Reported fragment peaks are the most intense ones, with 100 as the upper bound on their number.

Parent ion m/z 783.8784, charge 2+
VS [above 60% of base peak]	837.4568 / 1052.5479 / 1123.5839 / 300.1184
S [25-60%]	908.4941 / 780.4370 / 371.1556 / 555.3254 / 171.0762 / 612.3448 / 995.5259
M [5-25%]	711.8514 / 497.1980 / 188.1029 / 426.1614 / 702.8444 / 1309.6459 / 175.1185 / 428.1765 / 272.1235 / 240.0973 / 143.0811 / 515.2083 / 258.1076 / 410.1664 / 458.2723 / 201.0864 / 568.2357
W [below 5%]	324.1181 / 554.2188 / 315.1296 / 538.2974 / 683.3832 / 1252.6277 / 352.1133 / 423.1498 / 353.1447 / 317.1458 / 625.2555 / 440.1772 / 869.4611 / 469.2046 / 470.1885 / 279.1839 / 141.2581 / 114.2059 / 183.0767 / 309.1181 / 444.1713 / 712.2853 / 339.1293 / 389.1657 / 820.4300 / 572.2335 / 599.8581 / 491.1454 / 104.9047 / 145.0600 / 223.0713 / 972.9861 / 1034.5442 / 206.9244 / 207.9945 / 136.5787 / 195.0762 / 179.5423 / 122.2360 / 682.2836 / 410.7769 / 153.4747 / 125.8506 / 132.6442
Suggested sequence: GSP[+15.9949]GEAGSAGPAGPP[+15.9949]GLR
How sure: strong, 95%
Molecular formula: C64H103N21O25
Calculated mass: 1565.7434 Da
Protein's organism: Mus musculus
Residues the ladder does not order: G1-S2, P15-L17
Annotated peaks: internal P[+15.9949]G-CO (143.0811) | b2 (145.0600) | internal P[+15.9949]G (171.0762) | y1 (175.1185) | internal SP[+15.9949]-H2O (183.0767) | internal SP[+15.9949] (201.0864) | b3-H2O (240.0973) | b3 (258.1076) | internal P[+15.9949]GE (300.1184) | b4 (315.1296) | internal P[+15.9949]GEA (371.1556) | b5-H2O (426.1614) | internal P[+15.9949]GEAG (428.1765) | b5 (444.1713) | y4 (458.2723) | b6-H2O (497.1980) | b6 (515.2083) | y5-NH3 (538.2974) | b7-H2O (554.2188) | y5 (555.3254) | b7 (572.2335) | y6 (612.3448) | y7 (683.3832) | y16-H2O^2+ (702.8444) | y16^2+ (711.8514) | b9-H2O (712.2853) | y8 (780.4370) | y9-NH3 (820.4300) | y9 (837.4568) | y10 (908.4941) | y11 (995.5259) | y12-H2O (1034.5442) | y12 (1052.5479) | y13 (1123.5839) | y14 (1252.6277) | y15 (1309.6459)

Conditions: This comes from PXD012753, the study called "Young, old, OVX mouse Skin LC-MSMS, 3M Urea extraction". The sample derives from Mus musculus. Recorded for this sample: material: ventral skin; extract: urea extraction. Acquisition was done on Q Exactive.